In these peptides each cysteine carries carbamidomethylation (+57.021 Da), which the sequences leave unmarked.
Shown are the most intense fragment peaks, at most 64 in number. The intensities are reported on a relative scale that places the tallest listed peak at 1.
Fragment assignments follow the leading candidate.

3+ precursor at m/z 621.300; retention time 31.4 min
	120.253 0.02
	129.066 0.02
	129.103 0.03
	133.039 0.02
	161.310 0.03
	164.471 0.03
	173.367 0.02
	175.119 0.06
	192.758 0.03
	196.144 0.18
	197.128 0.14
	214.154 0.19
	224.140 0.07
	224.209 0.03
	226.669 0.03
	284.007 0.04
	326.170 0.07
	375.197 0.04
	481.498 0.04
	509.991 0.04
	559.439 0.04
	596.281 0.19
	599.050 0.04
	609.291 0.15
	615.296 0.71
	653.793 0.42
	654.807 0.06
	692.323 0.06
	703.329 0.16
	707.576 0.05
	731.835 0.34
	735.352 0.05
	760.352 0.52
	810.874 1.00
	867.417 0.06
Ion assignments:
| m/z | ion |
|---|---|
| 175.119 | y1 |
| 375.197 | y3 |
| 692.323 | y6 |
| 596.281 | y10 2+ |
| 653.793 | y11 2+ |
| 703.329 | y12 2+ |
| 731.835 | y13 2+ |
| 760.352 | y14 2+ |
| 810.874 | y15 2+ |
| 867.417 | y16 2+ |
| 224.140 | b2-H2O |
| 326.170 | b3-NH3 |
| 735.352 | b14-H2O 2+ |
| 214.154 | a2 |
| 615.296 | precursor-H2O 3+ |
Ranking:
- QLTGGVDVERN[Deamidated]STEAER [near certain]
Mods: deamidation on N11
Theoretical neutral mass: 1860.8813 Da
Neutral mass: 1860.878 Da
Residues whose order the peaks leave open: V8-N11, S12-E14, A15-E16

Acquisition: Organism: Homo sapiens. Digestion: trypsin. Spectra were acquired by HCD fragmentation.